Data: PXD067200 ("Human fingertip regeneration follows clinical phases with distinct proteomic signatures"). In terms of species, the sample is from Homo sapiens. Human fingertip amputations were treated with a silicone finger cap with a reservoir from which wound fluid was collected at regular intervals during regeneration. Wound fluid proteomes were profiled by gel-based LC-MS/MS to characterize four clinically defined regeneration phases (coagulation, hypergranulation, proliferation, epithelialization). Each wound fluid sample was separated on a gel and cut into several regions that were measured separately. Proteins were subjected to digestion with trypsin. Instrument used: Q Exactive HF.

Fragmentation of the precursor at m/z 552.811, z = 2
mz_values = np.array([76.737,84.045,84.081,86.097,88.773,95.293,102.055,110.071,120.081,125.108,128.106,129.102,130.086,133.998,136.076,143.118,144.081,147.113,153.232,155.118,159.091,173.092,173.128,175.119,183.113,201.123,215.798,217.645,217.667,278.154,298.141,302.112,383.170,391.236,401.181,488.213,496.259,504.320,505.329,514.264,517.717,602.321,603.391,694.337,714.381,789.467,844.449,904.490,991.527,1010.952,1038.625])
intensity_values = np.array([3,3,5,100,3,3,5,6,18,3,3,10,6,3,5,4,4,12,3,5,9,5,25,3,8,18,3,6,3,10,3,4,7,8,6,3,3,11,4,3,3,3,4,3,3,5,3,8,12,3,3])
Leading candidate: LSS[Formyl]WVLLMK 90%
PTMs: formylation on S3
Molecular formula: C52H85N11O13S
Species: Homo sapiens
Order not shown by the fragments: none
Peaks accounted for:
y1	147.113
y2	278.154
y3	391.236
y4	504.320
y5	603.391
y6	789.467
y7	904.490
y8	991.527
b2	201.123
b6	714.381
y1-18	129.102
y1-17	130.086
b2-18	183.113
b3-18	298.141
a2	173.128
int(S[Formyl]W)	302.112
int(S[Formyl]WV-18)	383.170
int(S[Formyl]WV)	401.181
int(SS[Formyl]WV)	488.213
int(S[Formyl]WVL)	514.264
imm(K-17)	84.081
imm(L/I)	86.097
imm(W)	159.091